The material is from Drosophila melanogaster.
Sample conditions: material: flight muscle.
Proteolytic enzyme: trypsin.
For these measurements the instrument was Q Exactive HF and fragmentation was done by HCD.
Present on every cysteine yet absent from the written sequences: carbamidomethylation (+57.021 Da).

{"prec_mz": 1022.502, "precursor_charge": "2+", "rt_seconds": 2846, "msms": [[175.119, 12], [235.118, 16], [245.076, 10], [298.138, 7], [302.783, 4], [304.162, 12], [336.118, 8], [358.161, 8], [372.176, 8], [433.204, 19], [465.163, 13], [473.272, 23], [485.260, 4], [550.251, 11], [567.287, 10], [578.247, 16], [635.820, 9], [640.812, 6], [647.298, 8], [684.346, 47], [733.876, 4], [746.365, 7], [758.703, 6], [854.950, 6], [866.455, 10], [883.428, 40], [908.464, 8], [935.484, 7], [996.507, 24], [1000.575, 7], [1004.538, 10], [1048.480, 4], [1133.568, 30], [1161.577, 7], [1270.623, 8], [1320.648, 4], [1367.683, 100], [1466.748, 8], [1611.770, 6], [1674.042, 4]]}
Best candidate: GYDELVPHHIHVVDEER (prob. 0.99)
Matched intensity: 84%
Precursor neutral mass: 2042.989 Da
Residues the ladder does not order: G1-D3, V13-D14
Peak assignments:
y11 1367.68
y11^2 684.35
y7 883.43
y9 1133.57
y8 996.51
y3 433.20
internal PH 235.12
b5 578.25
b4 465.16
y2 304.16
y1 175.12
a5 550.25
internal DE 245.08
y9^2 567.29
y10^2 635.82
y5 647.30
internal DEL 358.16
y12 1466.75
y10 1270.62
b3 336.12
internal PHH 372.18
y6 746.37
b10 1161.58
b11-H2O^2 640.81
b14 1611.77
y14^2 854.95
b9 1048.48
internal PHHI 485.26
y12^2 733.88